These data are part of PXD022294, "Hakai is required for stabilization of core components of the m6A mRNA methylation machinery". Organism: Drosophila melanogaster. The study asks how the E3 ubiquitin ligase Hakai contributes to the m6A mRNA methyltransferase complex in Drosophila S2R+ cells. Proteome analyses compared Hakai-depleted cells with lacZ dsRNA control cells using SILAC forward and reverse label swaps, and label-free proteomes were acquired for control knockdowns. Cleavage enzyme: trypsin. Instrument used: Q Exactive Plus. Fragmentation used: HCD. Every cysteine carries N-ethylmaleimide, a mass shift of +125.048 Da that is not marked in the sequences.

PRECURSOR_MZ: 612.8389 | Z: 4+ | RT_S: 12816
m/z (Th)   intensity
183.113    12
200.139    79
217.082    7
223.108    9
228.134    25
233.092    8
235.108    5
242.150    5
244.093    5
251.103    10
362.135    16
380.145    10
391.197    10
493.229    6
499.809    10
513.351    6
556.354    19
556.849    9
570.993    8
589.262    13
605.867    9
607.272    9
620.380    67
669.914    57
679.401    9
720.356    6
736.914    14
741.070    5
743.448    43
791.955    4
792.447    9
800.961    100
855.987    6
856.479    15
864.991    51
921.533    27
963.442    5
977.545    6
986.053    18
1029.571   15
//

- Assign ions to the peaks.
  y4: 513.351
y8^2: 499.809
y9^2: 556.354
y10^2: 620.380
y11^2: 669.914
y12^2: 743.448
y13^2: 800.961
y14^2: 864.991
y15^2: 921.533
y16^2: 986.053
y17^2: 1029.571
y18^3: 741.070
b2: 228.134
b3: 391.197
b5: 607.272
b6: 720.356
b8: 963.442
y13-H2O^2: 791.955
y13-NH3^2: 792.447
y14-H2O^2: 855.987
y14-NH3^2: 856.479
y16-NH3^2: 977.545
b5-H2O: 589.262
a2: 200.139
internal SE: 217.082
internal YS-CO: 223.108
internal YS-H2O: 233.092
internal LQ: 242.150
internal QD: 244.093
internal YS: 251.103
internal YSE-H2O: 362.135
internal YSE: 380.145
internal IYSE: 493.229

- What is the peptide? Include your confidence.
  NIYSELQDFVQLSLREPLRK
Confidence in the match: 99%

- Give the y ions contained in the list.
  y4, y8, y9, y10, y11, y12, y13, y14, y15, y16, y17 and y18.

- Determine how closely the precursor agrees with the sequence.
  With a calculated m/z of 612.8366, the error comes to +3.8 ppm.